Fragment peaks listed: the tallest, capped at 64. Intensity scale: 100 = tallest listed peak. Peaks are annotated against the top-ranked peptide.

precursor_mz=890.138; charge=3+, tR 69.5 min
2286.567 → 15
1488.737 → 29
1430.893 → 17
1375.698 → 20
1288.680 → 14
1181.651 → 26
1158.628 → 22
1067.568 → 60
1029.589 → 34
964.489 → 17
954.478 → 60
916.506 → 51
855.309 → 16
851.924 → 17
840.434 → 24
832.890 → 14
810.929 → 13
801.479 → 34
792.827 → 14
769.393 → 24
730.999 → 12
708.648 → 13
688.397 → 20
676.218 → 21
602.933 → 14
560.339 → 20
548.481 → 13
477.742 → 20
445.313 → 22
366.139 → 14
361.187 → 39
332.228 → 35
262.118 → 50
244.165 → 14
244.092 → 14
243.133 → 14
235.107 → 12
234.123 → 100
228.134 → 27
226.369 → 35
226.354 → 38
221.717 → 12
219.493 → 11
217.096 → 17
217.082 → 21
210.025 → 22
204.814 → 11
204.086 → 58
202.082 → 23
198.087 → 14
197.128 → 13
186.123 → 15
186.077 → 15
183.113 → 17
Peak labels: 332.228 y2 +K(+57.02)K, 445.313 y3 +L, 560.339 y4 +D, 688.397 y5 +Q, 801.479 y6 +I, 916.506 y7 +D, 1029.589 y8 +L, 1158.628 y9 +E, 1488.737 y12 +NSE, 262.118 b2 +NF, 361.187 b3 +V, 769.393 b7, 840.434 b8 +A, 954.478 b9 +N, 477.742 b9^2, 1067.568 b10 +I, 234.123 a2, 202.082 internal NS, 217.082 internal SE, 228.134 internal NI, 243.133 internal EL, 244.092 internal QD
Likeliest peptide: NFVASHIANILNSEELDIQDLK(+57.02)K (possible, 60%); NFVASHIANILNSEELDIQDLKK(+57.02) (unlikely, 15%)

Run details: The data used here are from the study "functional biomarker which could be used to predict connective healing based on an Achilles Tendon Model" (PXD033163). The sample originates from Homo sapiens. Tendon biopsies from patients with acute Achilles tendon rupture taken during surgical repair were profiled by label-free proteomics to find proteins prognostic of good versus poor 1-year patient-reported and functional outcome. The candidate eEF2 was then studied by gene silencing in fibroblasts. The protein sample was treated with trypsin for digestion. Which fragmentation method? HCD.